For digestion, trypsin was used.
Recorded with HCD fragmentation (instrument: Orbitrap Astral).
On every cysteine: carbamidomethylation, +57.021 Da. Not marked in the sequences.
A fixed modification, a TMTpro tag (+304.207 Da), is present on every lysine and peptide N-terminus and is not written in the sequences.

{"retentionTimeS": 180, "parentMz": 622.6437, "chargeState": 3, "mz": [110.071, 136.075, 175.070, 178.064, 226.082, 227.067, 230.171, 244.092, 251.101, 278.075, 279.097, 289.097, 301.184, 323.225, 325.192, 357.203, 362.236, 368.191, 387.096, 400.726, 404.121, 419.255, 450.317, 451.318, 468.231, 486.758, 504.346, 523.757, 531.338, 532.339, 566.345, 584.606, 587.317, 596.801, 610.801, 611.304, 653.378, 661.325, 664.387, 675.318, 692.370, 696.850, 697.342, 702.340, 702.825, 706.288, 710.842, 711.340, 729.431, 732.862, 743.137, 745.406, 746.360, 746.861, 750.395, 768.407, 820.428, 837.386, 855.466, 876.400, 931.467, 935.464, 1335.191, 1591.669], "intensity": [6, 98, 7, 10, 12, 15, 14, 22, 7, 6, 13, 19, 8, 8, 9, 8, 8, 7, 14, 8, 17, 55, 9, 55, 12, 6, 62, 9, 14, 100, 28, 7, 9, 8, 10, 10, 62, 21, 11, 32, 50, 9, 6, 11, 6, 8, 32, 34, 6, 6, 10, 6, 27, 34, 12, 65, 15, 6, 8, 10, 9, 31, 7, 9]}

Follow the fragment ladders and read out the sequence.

The precursor at m/z 622.6437 with charge 3+ has a neutral mass of 1864.909 Da.

For the y series, read from the C-terminus and start from water plus a proton (19.018):
y1 451.318: +432.300 = K(+304.21)
y2 566.345: +115.027 = D
y3 653.378: +87.033 = S
y4 768.407: +115.029 = D
y5 931.467: +163.060 = Y
Beyond the last y ion, up to the whole peptide (MH+): 934.45 = a gap, not read here

b-ion ladder, read starting at the N-terminus, from a single proton (1.007):
b1 362.236: +361.229 = G with the terminal +304.21
b2 419.255: +57.019 = G
b3 532.339: +113.084 = L/I
b4 692.370: +160.031 = C(+57.02)
b5 820.428: +128.058 = Q
b6 935.464: +115.036 = D

GGICQDYDSDK, calculated mass 1864.912 Da, is the peptide that was matched. Telling L from I takes more than these masses.

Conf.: 99%
What each peak is:
b3: 532.339
imm. Y: 136.075
y4: 768.407
y3: 653.378
a3: 504.346
y1: 451.318
b2: 419.255
b4: 692.370
b6: 935.464
y2: 566.345
QD internal: 244.092
CQ internal: 289.097
CQD internal: 404.121
b5: 820.428
DY internal: 279.097
y4-H2O: 750.395
y5: 931.467
b1: 362.236
DY-CO internal: 251.101